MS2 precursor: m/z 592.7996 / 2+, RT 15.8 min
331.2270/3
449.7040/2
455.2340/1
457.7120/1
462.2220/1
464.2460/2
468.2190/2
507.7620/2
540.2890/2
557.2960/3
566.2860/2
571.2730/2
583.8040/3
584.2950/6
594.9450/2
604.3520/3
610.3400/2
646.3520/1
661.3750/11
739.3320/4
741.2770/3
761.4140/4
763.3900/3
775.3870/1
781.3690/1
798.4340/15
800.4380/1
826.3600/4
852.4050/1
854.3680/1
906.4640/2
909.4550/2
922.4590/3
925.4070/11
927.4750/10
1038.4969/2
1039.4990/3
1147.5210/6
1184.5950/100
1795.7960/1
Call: AWEHGC(+57.02)LALK - 99%
Elemental formula: C53H81N15O14S
Monoisotopic mass: 1183.5808 Da
Intensity explained: 74%
Bond coverage: 8 of 9
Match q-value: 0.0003
Protein: Uridine kinase (AM587_10009335, W2JTM8)
Location: 138-147
Species: Phytophthora nicotianae
Order taken from the database: A1-W2
Ion assignments: {"455.2340": "y8-H2O++", "464.2460": "y8++", "583.8040": "p-H2O++", "584.2950": "p-NH3++", "604.3520": "y5+", "661.3750": "y6+", "741.2770": "b6+", "798.4340": "y7+", "854.3680": "b7+", "925.4070": "b8+", "927.4750": "y8+", "1038.4969": "b9+", "1039.4990": "b9+ isotope", "1184.5950": "p+"}

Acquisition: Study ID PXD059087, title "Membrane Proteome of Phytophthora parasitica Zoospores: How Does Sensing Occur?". Taxonomy: Phytophthora nicotianae. Sample conditions: material: zoospore flagella membrane fraction; time: zoospore stage; medium: V8 liquid medium, then 2% water agar for 7 days, zoospores released in water; extract: membrane-enriched (Mem-PER), SDS-PAGE gel band in-gel tryptic digest. Proteins were subjected to digestion with trypsin. MS/MS acquired on timsTOF Pro.